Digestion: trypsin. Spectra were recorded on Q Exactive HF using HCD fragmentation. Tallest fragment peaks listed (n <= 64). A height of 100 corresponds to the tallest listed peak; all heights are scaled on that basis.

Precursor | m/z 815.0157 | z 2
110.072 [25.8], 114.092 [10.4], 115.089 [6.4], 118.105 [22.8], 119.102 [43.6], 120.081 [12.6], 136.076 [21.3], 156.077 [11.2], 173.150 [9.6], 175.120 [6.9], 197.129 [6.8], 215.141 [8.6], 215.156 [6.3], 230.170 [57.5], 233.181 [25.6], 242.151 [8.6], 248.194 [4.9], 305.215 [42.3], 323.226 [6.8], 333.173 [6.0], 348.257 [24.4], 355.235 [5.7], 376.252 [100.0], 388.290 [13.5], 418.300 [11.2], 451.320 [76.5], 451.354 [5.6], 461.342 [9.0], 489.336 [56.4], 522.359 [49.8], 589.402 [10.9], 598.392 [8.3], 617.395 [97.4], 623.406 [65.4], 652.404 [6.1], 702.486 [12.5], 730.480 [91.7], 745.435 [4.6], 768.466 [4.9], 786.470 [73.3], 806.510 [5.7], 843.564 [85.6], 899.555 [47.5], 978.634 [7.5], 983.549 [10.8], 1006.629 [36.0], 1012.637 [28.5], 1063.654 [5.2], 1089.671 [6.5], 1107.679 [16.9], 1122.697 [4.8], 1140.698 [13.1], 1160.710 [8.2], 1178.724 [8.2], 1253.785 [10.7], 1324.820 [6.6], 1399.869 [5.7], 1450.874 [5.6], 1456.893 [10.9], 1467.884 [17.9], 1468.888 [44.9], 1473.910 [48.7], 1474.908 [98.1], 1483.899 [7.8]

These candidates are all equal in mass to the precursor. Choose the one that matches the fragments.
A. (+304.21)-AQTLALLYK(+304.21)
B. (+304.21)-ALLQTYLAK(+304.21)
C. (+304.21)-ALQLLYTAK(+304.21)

Answer: C ((+304.21)-ALQLLYTAK(+304.21)). Matches among the b and y ions: 4 for A, 10 for B and 16 for C.

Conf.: confident, 99%
Marked peaks: b1 = 376.252, b3 = 617.395, b4 = 730.480, b5 = 843.564, y1 = 451.320, y4 = 786.470, y3 = 623.406, b2 = 489.336, y2 = 522.359, y5 = 899.555, cleaved tag = 305.215, b6 = 1006.629, y6 = 1012.637, a1 = 348.257, Y immonium = 136.076, b7 = 1107.679, y7 = 1140.698, a4 = 702.486, a3 = 589.402, y8 = 1253.785, a2 = 461.342, LQ internal = 242.151, b8-H2O = 1160.710, b8 = 1178.724, a6 = 978.634, b7-H2O = 1089.671, precursor-NH3++ = 806.510, LQL internal = 355.235, y4-H2O = 768.466, y7-H2O = 1122.697